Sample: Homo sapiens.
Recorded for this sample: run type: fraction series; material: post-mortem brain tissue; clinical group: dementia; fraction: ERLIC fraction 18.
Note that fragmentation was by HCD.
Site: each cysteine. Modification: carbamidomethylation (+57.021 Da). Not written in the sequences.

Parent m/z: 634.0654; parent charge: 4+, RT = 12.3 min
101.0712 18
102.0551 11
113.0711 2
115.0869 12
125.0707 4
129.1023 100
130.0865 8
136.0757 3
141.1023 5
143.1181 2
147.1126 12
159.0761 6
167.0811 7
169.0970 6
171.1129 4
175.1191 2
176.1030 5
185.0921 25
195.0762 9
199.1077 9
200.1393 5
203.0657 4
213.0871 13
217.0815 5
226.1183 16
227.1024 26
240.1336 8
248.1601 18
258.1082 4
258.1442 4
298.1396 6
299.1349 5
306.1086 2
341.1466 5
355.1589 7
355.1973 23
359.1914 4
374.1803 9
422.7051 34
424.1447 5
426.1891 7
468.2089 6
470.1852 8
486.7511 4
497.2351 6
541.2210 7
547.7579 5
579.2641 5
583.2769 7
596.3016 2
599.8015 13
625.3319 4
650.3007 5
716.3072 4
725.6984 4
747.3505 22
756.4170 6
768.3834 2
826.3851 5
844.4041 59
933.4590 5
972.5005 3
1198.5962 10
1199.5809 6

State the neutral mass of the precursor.
It comes to 2532.232 Da, via (m/z − 1.00728) × 4.

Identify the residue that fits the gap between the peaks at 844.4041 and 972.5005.
That is a gap of 128.0964, so it matches lysine (K) (residue mass 128.0950).

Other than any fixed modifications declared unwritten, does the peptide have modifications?
No modification to report.

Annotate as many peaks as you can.
y1-H2O (129.1023); y8 (844.4041); y8²⁺ (422.7051); int. PE (227.1024); a2 (185.0921); int. PEK (355.1973); y7 (747.3505); y2 (248.1601); imm Q (101.0712); int. PQ (226.1183); b2 (213.0871); y11²⁺ (599.8015); y1 (147.1126); imm E (102.0551); y11 (1198.5962); int. PE-CO (199.1077); y7²⁺ (374.1803); b2-H2O (195.0762); y1-NH3 (130.0865); b4 (470.1852); int. EK-H2O (240.1336); int. PQE (355.1589); b5 (541.2210); b11²⁺ (583.2769); int. PQEAA (497.2351); int. PPASD (468.2089); int. AS (159.0761); int. APE (298.1396); int. AP (169.0970); y8-H2O (826.3851); b10²⁺ (547.7579); b3 (341.1466); int. AK (200.1393); y6 (650.3007); y5 (579.2641); int. AP-CO (141.1023); int. AV (171.1129); int. QE (258.1082); y9²⁺ (486.7511); y3-H2O (359.1914); int. EK (258.1442); int. SD (203.0657); y9 (972.5005); int. AV-CO (143.1181); b17³⁺ (596.3016)

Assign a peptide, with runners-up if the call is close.
DPQEAKPQEAAVAPEKPPASDETK
Reliability: near certain